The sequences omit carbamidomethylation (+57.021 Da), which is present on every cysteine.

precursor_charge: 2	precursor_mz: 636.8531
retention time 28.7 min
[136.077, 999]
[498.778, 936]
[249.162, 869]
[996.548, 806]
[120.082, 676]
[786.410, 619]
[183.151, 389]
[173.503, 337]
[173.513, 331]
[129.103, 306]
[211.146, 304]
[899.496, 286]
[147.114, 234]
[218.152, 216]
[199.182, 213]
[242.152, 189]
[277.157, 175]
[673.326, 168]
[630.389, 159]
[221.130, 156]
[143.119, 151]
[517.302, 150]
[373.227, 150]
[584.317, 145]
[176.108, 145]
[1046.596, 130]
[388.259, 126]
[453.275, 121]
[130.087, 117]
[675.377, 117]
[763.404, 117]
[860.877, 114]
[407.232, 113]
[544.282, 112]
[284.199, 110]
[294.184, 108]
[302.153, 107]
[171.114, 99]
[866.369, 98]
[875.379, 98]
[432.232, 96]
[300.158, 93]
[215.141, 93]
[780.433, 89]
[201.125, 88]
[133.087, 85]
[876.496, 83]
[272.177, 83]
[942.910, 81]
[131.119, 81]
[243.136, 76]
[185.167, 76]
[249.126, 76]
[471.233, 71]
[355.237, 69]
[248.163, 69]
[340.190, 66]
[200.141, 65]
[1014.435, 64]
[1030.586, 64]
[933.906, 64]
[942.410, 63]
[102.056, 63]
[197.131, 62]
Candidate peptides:
- YLPLLESYFK - 99%
Precursor mass error: +9.0 ppm
Intensity explained: 59%
Protein match: Protein TMA108 (TMA108, P40462)
Observed mass: 1271.692 Da
Identified fragments: [(147.114, "y1"), (294.184, "y2"), (544.282, "y4"), (673.326, "y5"), (786.410, "y6"), (899.496, "y7"), (996.548, "y8"), (498.778, "y8++"), (277.157, "b2"), (129.103, "y1-H2O"), (130.087, "y1-NH3"), (249.162, "a2"), (183.151, "int(LP-CO)"), (211.146, "int(LP)"), (215.141, "int(LE-CO)"), (243.136, "int(LE)"), (453.275, "int(PLLE)"), (102.056, "Imm-E"), (120.082, "Imm-F"), (136.077, "Imm-Y")]

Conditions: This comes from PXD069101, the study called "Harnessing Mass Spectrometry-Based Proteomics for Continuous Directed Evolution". The sample comes from Saccharomyces cerevisiae. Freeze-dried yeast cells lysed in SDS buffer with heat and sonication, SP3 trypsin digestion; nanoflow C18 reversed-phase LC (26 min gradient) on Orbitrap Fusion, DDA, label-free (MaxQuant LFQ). Experimental condition: method: nano C18 LC, Orbitrap Fusion DDA, label-free. Peptides were produced with trypsin as the protease. Peptides were fragmented with HCD.